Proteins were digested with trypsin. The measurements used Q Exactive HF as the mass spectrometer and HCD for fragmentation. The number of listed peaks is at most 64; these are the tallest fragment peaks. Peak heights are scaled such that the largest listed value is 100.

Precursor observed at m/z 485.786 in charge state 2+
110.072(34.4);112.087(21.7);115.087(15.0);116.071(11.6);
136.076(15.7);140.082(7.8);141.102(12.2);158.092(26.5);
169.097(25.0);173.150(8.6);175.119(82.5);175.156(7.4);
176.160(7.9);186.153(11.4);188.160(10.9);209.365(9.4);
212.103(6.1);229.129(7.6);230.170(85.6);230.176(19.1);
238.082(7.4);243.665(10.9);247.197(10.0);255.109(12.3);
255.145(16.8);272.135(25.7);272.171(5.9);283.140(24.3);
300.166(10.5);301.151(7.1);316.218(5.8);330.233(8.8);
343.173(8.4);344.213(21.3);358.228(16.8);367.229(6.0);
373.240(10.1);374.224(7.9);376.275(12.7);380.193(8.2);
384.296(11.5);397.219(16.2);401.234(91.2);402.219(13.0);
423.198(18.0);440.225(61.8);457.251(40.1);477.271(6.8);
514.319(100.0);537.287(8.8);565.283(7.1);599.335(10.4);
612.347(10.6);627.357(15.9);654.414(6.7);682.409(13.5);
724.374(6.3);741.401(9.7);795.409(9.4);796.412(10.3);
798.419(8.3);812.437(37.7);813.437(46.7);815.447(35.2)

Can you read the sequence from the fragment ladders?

For precursor m/z 485.786 and charge 2+: neutral mass 969.557 Da.

y ladder as read from the C-terminus, with water plus a proton (19.018) as the base:
y1 175.119: +156.101 = R
y? 457.251: +282.132 = a gap, left open
y? 627.357: +170.106 = possibly A + V, or G + L/I (order not shown)
MH+ - last y ion: 343.21 = N with the terminal +229.16

With a proton (1.007) as the starting point, the b ladder from the N-terminus reads:
b1 344.213: +343.206 = N with the terminal +229.16
b2 401.234: +57.021 = G
b3 514.319: +113.085 = L/I
b5 682.409: +168.090 = possibly A + P (order not shown)
Last b ion to whole peptide (MH+, less water): 270.15 = possibly N + R (order not shown)

Across the two ladders, b 682.409 to the complement of y 175.119: 114.04 = N

That gives [TMT6plex]-NGL{168.090}NR; these steps do not settle the rest. L = Leu or Ile.

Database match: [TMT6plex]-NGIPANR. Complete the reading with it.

168.090 = PA (calculated 168.090)
Calculated mass 969.556 Da; observed 969.557 Da.

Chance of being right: 0.98
Annotated peaks: 112.087 = Imm-R-NH3 | 141.102 = internal-PA-CO | 158.092 = y1-NH3 | 169.097 = internal-PA | 175.119 = y1 | 229.129 = y4++ | 230.170 = whole tag | 272.135 = y2-NH3 | 283.140 = internal-PAN | 316.218 = a1 | 343.173 = y3-NH3 | 344.213 = b1 | 373.240 = a2 | 401.234 = b2 | 440.225 = y4-NH3 | 457.251 = y4 | 477.271 = parent-NH3++ | 514.319 = b3 | 627.357 = y6 | 654.414 = a5 | 682.409 = b5